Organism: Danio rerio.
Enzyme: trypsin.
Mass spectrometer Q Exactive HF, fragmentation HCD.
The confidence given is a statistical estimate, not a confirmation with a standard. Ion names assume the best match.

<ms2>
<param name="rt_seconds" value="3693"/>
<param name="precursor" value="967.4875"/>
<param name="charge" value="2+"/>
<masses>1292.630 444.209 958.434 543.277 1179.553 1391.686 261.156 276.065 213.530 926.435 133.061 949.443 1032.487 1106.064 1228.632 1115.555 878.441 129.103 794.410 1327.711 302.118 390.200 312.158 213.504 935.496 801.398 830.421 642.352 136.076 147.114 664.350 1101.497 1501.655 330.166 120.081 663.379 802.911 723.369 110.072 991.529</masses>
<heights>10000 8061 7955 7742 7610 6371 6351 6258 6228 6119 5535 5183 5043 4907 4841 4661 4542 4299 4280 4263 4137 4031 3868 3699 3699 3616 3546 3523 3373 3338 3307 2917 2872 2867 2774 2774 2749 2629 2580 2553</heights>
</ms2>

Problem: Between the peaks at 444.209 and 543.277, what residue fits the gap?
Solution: Delta = 99.068; match: valine (V) (residue mass 99.068).

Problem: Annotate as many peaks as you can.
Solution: 1292.630 y11 | 444.209 b4 | 543.277 b5 | 1179.553 y10 | 1391.686 y12 | 1032.487 y9 | 1228.632 y11-CH4SO | 1115.555 y10-CH4SO | 129.103 y1-H2O | 794.410 y14-NH3(2+) | 1327.711 y12-CH4SO | 312.158 b3-H2O | 935.496 precursor-CH4SO(2+) | 830.421 y7 | 642.352 b6 | 147.114 y1 | 330.166 b3 | 120.081 immonium F | 802.911 y14(2+) | 110.072 immonium H

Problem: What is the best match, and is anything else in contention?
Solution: DTINVVLFSDHGM[+15.9949]TQLK
ID confidence: 0.99
Other possibilities: -

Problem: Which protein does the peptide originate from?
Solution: Glycerophosphocholine cholinephosphodiesterase ENPP6 (enpp6, Q5BKW7), residues 229 to 245.

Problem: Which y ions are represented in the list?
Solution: y1, y7, y9, y10, y11, y12 and y14.